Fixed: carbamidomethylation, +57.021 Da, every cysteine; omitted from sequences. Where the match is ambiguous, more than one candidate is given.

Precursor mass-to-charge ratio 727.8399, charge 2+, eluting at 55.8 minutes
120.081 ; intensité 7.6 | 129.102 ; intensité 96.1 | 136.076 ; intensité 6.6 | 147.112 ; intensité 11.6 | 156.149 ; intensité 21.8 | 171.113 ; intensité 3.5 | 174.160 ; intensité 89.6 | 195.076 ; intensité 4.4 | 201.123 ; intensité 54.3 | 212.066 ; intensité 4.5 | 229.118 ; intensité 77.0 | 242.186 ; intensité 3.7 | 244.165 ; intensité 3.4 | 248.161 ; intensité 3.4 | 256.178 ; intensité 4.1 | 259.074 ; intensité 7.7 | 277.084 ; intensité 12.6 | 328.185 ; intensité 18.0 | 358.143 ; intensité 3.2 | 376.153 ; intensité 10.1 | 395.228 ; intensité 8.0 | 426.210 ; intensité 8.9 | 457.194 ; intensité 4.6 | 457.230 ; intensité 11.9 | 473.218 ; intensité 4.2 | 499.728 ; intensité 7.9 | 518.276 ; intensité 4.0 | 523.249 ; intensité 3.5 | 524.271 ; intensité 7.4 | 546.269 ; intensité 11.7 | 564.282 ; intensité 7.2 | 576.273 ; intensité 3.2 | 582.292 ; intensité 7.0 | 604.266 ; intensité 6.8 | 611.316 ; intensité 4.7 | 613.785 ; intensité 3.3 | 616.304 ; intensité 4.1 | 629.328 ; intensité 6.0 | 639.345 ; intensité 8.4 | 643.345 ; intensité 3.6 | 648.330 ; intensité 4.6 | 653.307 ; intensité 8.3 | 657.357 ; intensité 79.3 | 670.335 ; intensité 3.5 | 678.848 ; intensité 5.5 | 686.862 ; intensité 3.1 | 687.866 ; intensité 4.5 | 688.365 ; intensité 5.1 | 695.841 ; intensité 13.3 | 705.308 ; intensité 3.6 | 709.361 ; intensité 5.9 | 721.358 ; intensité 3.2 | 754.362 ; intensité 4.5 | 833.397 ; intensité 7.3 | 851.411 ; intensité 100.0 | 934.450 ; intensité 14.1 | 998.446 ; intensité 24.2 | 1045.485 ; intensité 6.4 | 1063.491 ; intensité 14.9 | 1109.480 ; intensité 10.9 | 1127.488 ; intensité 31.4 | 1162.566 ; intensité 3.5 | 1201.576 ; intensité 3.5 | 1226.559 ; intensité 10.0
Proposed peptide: DLVEM[Oxidation]PTEEFTK, probability 99%
Monoisotopic mass: 1453.6647 Da | Mass error: +0.4 ppm | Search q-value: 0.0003 | Source protein: Small ribosomal subunit protein uS19 (RPS15, A0A1D8PK22) | Organism: Candida albicans | Precursor neutral mass: 1453.665 Da
Ion assignments:
147.112,y(1)
248.161,y(2)
395.228,y(3)
524.271,y(4)
653.307,y(5)
754.362,y(6)
851.411,y(7)
426.210,y(7)²⁺
998.446,y(8)
499.728,y(8)²⁺
1127.488,y(9)
1226.559,y(10)
613.785,y(10)²⁺
229.118,b(2)
328.185,b(3)
457.230,b(4)
604.266,b(5)
129.102,y(1)-H2O
833.397,y(7)-H2O
934.450,y(8)-CH4SO
1063.491,y(9)-CH4SO
1109.480,y(9)-H2O
1162.566,y(10)-CH4SO
201.123,a(2)
576.273,a(5)
695.841,p-CH4SO²⁺
259.074,internal EM[Oxidation]-H2O
277.084,internal EM[Oxidation]
358.143,internal VEM[Oxidation]-H2O
376.153,internal VEM[Oxidation]
457.194,internal PTEE
705.308,internal PTEEFT
120.081,imm. F

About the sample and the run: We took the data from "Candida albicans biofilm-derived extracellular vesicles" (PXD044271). This sample is of Candida albicans origin. Experimental condition: strain: SC5314; material: biofilm-derived extracellular vesicles; medium: RPMI 1640 with HEPES; time: 48 h biofilm growth. The peptides come from proteins digested with trypsin. Acquisition instrument: Q Exactive HF.